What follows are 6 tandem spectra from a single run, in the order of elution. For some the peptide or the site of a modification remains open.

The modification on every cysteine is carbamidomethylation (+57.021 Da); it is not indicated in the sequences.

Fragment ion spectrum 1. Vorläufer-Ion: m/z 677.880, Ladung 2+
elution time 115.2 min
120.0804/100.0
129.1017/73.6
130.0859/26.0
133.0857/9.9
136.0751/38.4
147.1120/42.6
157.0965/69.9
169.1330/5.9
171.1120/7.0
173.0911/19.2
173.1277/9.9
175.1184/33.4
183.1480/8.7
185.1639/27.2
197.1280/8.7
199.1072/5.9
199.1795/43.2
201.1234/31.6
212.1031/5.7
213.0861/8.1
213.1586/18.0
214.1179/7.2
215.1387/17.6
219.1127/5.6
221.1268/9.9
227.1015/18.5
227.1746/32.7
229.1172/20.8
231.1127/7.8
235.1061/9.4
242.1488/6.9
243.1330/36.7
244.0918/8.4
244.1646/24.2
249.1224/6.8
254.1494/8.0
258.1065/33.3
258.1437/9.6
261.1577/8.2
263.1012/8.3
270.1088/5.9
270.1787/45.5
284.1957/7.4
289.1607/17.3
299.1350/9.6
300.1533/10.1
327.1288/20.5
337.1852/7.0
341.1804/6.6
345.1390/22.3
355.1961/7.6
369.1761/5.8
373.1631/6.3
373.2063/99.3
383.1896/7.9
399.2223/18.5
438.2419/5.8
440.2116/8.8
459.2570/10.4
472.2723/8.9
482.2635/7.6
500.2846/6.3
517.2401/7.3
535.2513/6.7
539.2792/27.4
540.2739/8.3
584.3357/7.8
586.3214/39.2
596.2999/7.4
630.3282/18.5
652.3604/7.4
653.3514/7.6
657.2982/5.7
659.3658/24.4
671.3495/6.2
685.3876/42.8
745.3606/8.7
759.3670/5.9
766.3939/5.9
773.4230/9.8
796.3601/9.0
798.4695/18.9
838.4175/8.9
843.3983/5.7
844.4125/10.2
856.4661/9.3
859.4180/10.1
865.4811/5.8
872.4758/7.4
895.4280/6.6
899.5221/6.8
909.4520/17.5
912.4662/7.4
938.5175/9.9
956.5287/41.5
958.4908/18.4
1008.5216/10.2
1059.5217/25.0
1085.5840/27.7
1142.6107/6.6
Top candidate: (carb)-LLEGTIVNVPEK
How sure: 99%
Bonds covered: 10 of 11 | Organism: Homo sapiens
Labelled peaks: [(129.10, "a1"), (130.09, "y1-NH3"), (147.11, "y1"), (157.10, "b1"), (258.14, "y2-H2O"), (270.18, "b2"), (300.15, "internal-LEG"), (355.20, "y3-H2O"), (373.21, "y3"), (399.22, "b3"), (438.24, "b4-H2O"), (440.21, "internal-NVPE"), (472.27, "y4"), (539.28, "b5-H2O"), (586.32, "y5"), (652.36, "b6-H2O"), (685.39, "y6"), (798.47, "y7"), (865.48, "b8-H2O"), (899.52, "y8"), (938.52, "y9-H2O"), (956.53, "y9"), (1085.58, "y10")]

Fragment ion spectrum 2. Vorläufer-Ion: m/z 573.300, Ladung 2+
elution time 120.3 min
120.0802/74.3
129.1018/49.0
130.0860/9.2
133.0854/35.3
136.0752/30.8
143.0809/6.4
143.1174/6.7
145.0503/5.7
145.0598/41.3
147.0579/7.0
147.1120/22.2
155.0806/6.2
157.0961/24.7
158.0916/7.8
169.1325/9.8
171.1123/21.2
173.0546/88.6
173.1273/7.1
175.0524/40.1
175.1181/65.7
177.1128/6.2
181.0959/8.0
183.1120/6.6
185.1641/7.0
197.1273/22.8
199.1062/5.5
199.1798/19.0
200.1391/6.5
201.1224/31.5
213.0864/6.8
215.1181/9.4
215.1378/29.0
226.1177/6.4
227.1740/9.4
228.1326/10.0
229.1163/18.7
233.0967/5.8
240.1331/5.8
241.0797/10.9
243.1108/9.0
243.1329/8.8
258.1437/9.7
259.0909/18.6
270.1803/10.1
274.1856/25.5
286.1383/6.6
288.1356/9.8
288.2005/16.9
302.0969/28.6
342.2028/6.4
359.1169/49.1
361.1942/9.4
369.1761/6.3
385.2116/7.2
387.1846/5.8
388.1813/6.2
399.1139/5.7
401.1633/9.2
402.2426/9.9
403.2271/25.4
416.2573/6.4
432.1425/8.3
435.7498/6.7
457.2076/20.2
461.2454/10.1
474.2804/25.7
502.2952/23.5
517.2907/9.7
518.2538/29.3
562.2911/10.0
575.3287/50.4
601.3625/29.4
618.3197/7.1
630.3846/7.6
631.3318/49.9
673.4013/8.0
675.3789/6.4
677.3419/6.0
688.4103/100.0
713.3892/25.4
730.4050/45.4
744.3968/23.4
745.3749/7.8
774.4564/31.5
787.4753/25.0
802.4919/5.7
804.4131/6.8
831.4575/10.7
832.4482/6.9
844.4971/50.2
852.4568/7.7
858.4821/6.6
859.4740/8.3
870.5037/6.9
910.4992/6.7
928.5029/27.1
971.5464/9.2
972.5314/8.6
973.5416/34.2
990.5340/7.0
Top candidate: (carb)-EEGVLTLWR
How sure: 99%
Bonds covered: 8 of 8 | Organism: Homo sapiens
Labelled peaks: [(145.06, "a1"), (158.09, "y1-NH3"), (173.05, "b1"), (175.12, "y1"), (270.18, "internal-GVL"), (286.14, "internal-EGV"), (302.10, "b2"), (359.12, "b3"), (361.19, "y2"), (474.28, "y3"), (575.33, "y4"), (688.41, "y5"), (787.48, "y6"), (844.50, "y7"), (973.54, "y8")]

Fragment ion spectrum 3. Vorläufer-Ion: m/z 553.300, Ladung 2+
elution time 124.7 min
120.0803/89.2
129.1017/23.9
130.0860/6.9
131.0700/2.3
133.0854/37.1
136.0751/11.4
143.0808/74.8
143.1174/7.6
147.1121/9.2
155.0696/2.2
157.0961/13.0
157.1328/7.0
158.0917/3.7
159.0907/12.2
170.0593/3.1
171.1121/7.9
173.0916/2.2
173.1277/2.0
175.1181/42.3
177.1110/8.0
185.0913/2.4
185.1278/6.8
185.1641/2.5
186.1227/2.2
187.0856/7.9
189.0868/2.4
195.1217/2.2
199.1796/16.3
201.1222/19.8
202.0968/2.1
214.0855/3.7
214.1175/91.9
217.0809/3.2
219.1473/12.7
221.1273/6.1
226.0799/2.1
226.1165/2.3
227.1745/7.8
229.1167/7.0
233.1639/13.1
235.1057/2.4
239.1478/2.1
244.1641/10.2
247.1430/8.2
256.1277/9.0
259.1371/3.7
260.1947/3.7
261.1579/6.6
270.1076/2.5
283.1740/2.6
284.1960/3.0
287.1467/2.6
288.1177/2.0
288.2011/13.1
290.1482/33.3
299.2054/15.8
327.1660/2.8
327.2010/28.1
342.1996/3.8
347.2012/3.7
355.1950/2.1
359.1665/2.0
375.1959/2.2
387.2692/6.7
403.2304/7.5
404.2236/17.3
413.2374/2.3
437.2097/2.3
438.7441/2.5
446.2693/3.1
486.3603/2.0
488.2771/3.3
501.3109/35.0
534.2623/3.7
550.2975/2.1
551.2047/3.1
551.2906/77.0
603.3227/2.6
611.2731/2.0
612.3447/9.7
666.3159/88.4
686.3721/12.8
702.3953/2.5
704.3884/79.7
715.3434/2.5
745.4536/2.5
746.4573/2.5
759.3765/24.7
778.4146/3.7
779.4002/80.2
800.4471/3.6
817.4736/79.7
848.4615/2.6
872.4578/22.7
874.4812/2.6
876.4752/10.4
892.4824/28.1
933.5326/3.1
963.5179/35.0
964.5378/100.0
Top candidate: (carb)-VALLDFGATR
How sure: 99%
Bonds covered: 8 of 9 | Organism: Homo sapiens
Labelled peaks: [(120.08, "immonium F"), (143.08, "b1"), (157.13, "internal-AL-CO"), (158.09, "y1-NH3"), (173.09, "internal-AT"), (175.12, "y1"), (185.13, "internal-AL"), (186.12, "a2"), (199.18, "internal-LL-CO"), (201.12, "internal-LD-CO"), (214.12, "b2"), (227.17, "internal-LL"), (229.12, "internal-LD"), (259.14, "y2-NH3"), (299.21, "a3"), (327.20, "b3"), (342.20, "internal-LLD"), (347.20, "y3"), (404.22, "y4"), (413.24, "internal-ALLD"), (534.26, "y5-NH3"), (551.29, "y5"), (666.32, "y6"), (779.40, "y7"), (874.48, "y8-H2O"), (892.48, "y8"), (963.52, "y9")]

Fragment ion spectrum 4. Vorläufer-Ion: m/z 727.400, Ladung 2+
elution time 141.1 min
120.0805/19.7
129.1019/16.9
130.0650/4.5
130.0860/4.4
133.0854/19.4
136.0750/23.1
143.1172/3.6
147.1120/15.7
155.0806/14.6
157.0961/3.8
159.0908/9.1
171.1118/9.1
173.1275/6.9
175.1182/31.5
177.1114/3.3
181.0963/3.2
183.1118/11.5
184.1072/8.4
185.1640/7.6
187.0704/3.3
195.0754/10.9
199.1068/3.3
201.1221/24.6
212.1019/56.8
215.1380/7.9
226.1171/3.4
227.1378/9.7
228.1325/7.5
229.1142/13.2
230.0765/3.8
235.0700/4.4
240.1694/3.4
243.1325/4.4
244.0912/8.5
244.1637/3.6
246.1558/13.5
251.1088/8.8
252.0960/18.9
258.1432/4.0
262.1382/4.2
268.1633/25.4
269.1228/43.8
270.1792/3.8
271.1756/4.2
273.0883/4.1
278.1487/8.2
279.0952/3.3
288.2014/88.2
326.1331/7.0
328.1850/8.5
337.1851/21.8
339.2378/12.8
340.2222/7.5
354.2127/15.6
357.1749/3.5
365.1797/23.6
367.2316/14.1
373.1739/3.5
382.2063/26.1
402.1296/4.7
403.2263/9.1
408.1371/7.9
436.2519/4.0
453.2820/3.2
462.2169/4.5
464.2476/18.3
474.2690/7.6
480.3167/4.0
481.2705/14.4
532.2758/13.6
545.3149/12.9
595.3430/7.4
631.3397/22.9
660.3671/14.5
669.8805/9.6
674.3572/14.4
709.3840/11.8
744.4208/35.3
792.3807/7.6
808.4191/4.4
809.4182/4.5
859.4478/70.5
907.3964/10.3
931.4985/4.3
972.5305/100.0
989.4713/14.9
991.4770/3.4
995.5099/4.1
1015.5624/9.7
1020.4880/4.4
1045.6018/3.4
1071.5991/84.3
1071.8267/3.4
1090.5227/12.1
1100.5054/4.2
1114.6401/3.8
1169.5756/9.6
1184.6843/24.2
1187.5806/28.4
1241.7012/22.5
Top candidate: NPGLVLDIVEDLR as its M+1 isotope
How sure: 90%
Bonds covered: 11 of 12 | Organism: Homo sapiens
Labelled peaks: [(143.12, "internal-GL-CO"), (155.08, "internal-PG"), (171.11, "internal-GL"), (175.12, "y1"), (184.11, "a2"), (195.08, "b2-NH3"), (212.10, "b2"), (252.10, "b3-NH3"), (268.16, "internal-PGL"), (269.12, "b3"), (270.18, "internal-GLV"), (271.18, "y2-NH3"), (288.20, "y2"), (328.19, "internal-VLD"), (354.21, "a4"), (365.18, "b4-NH3"), (367.23, "internal-PGLV"), (382.21, "b4"), (403.23, "y3"), (453.28, "a5"), (464.25, "b5-NH3"), (480.32, "internal-PGLVL"), (481.27, "b5"), (595.34, "internal-PGLVLD"), (631.34, "y5"), (669.88, "y12++"), (709.38, "b7"), (744.42, "y6"), (859.45, "y7"), (972.53, "y8"), (1071.60, "y9"), (1184.68, "y10"), (1241.70, "y11")]

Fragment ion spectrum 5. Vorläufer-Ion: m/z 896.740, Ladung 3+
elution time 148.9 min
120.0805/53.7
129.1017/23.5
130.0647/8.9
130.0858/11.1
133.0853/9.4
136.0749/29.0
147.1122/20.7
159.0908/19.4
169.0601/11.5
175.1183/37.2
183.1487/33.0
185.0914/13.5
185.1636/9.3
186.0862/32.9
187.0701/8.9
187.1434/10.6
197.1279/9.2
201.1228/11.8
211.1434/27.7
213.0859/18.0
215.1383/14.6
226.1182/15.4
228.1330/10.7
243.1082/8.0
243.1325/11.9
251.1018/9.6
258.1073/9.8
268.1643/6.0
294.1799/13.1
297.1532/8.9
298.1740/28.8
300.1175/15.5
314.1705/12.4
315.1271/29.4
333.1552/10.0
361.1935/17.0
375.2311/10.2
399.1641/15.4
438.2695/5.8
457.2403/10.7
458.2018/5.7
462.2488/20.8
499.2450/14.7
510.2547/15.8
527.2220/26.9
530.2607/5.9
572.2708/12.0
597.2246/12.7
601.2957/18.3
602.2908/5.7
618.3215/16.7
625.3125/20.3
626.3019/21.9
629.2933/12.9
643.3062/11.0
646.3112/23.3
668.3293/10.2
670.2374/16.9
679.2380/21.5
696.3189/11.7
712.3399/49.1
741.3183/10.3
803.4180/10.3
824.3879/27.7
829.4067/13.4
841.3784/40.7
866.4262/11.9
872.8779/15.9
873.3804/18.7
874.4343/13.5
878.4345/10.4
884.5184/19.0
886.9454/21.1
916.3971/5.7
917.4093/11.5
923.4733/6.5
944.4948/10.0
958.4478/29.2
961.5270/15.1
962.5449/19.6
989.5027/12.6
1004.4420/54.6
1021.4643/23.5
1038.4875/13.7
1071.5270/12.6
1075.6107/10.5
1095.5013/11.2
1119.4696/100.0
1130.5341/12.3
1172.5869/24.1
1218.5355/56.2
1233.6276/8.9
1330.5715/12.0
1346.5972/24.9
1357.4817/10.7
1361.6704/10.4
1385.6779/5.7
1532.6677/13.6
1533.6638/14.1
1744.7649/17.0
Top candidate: GQELAFPLSPDWQVDYESYTWR as its M+1 isotope
How sure: 90%
Bonds covered: 17 of 21 | Organism: Homo sapiens
Labelled peaks: [(120.08, "immonium F"), (136.07, "immonium Y"), (159.09, "immonium W"), (169.06, "b2-NH3"), (175.12, "y1"), (183.15, "internal-PL-CO"), (185.09, "internal-SP"), (186.09, "b2"), (201.12, "internal-LS"), (211.14, "internal-PL"), (213.09, "internal-PD"), (215.14, "internal-EL-CO"), (228.13, "internal-QV"), (243.13, "internal-EL"), (251.10, "internal-SY"), (258.11, "internal-QE"), (298.17, "internal-PLS"), (300.12, "internal-SPD"), (314.17, "internal-ELA"), (315.13, "b3"), (361.19, "y2"), (399.16, "internal-PDW"), (462.25, "y3"), (499.25, "b5"), (510.25, "internal-PLSPD"), (527.22, "internal-PDWQ"), (618.32, "a6"), (625.31, "y4"), (629.29, "b6-NH3"), (646.31, "b6"), (712.34, "y5"), (741.32, "internal-PDWQVD"), (841.38, "y6"), (872.88, "y13++"), (873.38, "y13++ 13C"), (916.40, "y14++"), (1004.44, "y7"), (1021.46, "y16++"), (1119.47, "y8"), (1218.54, "y9"), (1346.60, "y10"), (1532.67, "y11"), (1533.66, "y11 13C"), (1744.76, "y13")]

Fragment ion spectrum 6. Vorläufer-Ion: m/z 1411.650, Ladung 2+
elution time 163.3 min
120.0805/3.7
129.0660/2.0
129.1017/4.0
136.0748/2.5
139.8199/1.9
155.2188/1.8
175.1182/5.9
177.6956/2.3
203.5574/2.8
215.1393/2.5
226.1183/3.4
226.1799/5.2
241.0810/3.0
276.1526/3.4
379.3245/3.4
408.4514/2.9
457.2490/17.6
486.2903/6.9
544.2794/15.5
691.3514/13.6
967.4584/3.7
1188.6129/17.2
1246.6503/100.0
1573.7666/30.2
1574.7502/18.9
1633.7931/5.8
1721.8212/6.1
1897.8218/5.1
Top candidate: IAEQDFSYFFPDDPPTFIFSPANR as its M+1 isotope
How sure: 75%
Also possible: IAEQ(deam)DFSYFFPDDPPTFIFSPANR (15%)
A deamidated peptide is hard to tell from a heavier isotope of the unmodified one.
Organism: Homo sapiens
Labelled peaks (first sequence): [(120.08, "immonium F"), (136.07, "immonium Y"), (175.12, "y1"), (457.25, "y4"), (544.28, "y5"), (691.35, "y6"), (1246.65, "y11"), (1573.77, "y14")]

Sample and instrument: Material from Homo sapiens was analysed. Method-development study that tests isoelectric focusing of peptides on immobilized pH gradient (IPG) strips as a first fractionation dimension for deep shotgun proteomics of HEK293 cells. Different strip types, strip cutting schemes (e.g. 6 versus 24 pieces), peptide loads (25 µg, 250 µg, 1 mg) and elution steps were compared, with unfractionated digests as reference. Conditions of this sample: run type: fraction series; strain: HEK293; material: cells; dose: 1 mg peptide; fraction: 01. Digestion protease: trypsin. Frag. method: HCD.